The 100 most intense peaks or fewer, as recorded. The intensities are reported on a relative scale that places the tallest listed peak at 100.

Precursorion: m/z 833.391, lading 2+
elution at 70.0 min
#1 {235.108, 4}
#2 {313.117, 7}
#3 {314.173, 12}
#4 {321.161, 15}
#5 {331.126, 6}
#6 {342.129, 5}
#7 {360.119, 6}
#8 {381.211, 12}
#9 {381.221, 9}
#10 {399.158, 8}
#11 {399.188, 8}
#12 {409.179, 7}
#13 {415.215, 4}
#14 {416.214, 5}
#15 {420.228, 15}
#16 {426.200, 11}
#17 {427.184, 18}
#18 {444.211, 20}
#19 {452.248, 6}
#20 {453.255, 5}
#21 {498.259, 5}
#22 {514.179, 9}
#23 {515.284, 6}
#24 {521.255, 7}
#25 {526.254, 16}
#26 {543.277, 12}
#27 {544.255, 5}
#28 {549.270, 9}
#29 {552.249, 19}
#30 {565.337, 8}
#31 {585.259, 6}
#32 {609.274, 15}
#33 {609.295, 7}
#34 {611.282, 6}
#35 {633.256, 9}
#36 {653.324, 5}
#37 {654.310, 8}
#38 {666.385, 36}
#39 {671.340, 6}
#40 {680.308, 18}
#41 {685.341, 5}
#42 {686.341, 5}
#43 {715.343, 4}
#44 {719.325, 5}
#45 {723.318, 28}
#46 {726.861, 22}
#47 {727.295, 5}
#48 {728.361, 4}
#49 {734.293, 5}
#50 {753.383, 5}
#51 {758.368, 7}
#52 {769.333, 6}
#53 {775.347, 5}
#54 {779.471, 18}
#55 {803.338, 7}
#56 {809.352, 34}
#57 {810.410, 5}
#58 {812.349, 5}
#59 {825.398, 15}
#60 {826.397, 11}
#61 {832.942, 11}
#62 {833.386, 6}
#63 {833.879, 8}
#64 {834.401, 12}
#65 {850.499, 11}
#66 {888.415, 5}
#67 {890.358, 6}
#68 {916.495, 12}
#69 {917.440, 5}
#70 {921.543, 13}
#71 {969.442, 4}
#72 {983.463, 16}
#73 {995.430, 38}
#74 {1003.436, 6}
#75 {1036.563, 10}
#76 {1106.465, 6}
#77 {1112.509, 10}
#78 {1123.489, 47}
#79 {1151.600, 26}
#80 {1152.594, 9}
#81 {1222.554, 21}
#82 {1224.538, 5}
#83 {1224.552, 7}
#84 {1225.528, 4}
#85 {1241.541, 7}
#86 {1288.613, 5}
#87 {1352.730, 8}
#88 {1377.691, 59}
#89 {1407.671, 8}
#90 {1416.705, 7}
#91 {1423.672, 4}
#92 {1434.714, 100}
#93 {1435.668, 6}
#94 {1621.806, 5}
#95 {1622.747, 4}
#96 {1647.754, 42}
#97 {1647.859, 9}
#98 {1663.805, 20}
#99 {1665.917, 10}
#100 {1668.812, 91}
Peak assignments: y2 321.16, y3 420.23, y4 549.27, y5 680.31, y6 809.35, y7 995.43, y8 1123.49, y9 1222.55, b3 331.13, b4 444.21, b5 543.28, b6 671.34, y8-NH3 1106.47, b3-H2O 313.12, b4-H2O 426.20, b4-NH3 427.18, b5-NH3 526.25, b6-H2O 653.32, b6-NH3 654.31, b8-NH3 969.44, a4 416.21, a5 515.28, prec++ 833.39, DSLV internal 415.22
Assignment: QDSLVQWEMEVC[+71.0371]K
Confidence: 99%
Molecular formula: C71H112N18O24S2; Calculated monoisotopic mass: 1664.7538 Da; Bonds covered: 9 of 12; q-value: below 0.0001; Protein: Serine/threonine-protein kinase MARK1 (MARK1, Q9P0L2); Protein positions: 749-761; Protein's organism: Homo sapiens; Neutral mass: 1664.767 Da; Order not fixed by the main ion series: Q1-S3, C12-K13

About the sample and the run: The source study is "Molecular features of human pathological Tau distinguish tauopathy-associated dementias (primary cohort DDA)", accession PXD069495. The sample derives from Homo sapiens. Pathological Tau was isolated from post-mortem brains of people with different tauopathies (Alzheimer disease, familial AD, chronic traumatic encephalopathy, corticobasal degeneration, Pick's disease, progressive supranuclear palsy, dementia with Lewy bodies) and healthy controls to map disease-specific post-translational modifications. This subset holds data-dependent acquisition runs of sarkosyl-insoluble Tau fractions from Alzheimer disease and chronic traumatic encephalopathy cases. The sample: material: cerebral cortex; clinical group: chronic traumatic encephalopathy; extract: sarkosyl-insoluble fraction. Digestion was done with trypsin. Which instrument? timsTOF Pro.